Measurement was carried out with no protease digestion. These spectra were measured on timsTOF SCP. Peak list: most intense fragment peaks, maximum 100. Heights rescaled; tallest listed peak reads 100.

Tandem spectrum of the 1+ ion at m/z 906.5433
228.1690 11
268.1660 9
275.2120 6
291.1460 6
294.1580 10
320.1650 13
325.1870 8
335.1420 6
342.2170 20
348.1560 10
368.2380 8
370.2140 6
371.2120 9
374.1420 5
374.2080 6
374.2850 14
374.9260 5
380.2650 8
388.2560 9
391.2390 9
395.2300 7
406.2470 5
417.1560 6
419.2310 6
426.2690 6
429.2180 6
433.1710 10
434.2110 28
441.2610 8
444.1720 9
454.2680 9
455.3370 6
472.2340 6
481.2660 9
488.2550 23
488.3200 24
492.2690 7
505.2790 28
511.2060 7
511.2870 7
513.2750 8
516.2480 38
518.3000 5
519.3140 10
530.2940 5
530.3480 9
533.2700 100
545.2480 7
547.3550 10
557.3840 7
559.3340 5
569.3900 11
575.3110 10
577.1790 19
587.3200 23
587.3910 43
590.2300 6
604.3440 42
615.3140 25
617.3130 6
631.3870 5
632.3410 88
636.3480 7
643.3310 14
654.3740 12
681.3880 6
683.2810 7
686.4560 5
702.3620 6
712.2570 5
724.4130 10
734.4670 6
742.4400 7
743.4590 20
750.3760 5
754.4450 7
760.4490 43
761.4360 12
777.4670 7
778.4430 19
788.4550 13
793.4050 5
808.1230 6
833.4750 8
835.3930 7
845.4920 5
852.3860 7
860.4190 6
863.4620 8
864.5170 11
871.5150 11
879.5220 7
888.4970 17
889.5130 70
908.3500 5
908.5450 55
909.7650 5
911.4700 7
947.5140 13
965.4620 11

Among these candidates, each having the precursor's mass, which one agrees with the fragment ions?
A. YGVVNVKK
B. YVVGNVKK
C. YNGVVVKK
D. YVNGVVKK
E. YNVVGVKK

A (YGVVNVKK). b and y ions matched in the spectrum: 11 for A, 8 for B, 8 for C, 8 for D and 7 for E.

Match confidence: confident
What each peak is:
y2+: 275.2120
b3+: 320.1650
internal NVK: 342.2170
internal GVVN: 370.2140
y3+: 374.2850
a4+: 391.2390
b4+: 419.2310
y4+: 488.3200
a5+: 505.2790
b5-NH3+: 516.2480
b5+: 533.2700
y5+: 587.3910
a6+: 604.3440
b6-NH3+: 615.3140
b6+: 632.3410
y6+: 686.4560
b7-H2O+: 742.4400
y7+: 743.4590
b7+: 760.4490
precursor-H2O+: 888.4970
precursor-NH3+: 889.5130